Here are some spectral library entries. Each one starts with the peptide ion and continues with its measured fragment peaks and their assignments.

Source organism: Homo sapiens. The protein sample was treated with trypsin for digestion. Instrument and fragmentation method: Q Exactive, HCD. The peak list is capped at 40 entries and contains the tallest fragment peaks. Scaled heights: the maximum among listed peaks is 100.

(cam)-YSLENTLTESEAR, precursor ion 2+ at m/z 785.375
120.080(5) | 129.102(10) | 136.076(14) [immonium Y] | 147.113(13) | 148.076(12) |
173.128(10) [int SL-CO] | 175.119(13) [y1] | 193.097(100) [a1] | 201.123(20) [int SL] | 213.098(6) |
215.138(6) [int TL] | 235.107(10) | 243.133(10) [int LE] | 246.156(16) [y2] | 256.128(5) |
260.197(11) | 262.118(6) | 263.102(22) | 280.129(16) [a2] | 290.113(40) [b2-H2O] |
308.124(29) [b2] | 375.200(5) [y3] | 403.198(17) [b3-H2O] | 462.229(13) [y4] | 550.251(7) [b4] |
591.272(10) [y5] | 692.321(30) [y6] | 724.835(5) | 733.348(9) | 747.326(5) [b6-H2O] |
805.405(20) [y7] | 906.454(20) [y8] | 1003.471(7) [y9-NH3] | 1020.494(34) [y9] | 1131.527(7) [y10-H2O] |
1132.521(8) [y10-NH3] | 1149.537(35) [y10] | 1262.621(31) [y11] | 1332.637(6) [y12-NH3] | 1349.656(18) [y12]
Probability correct: 90%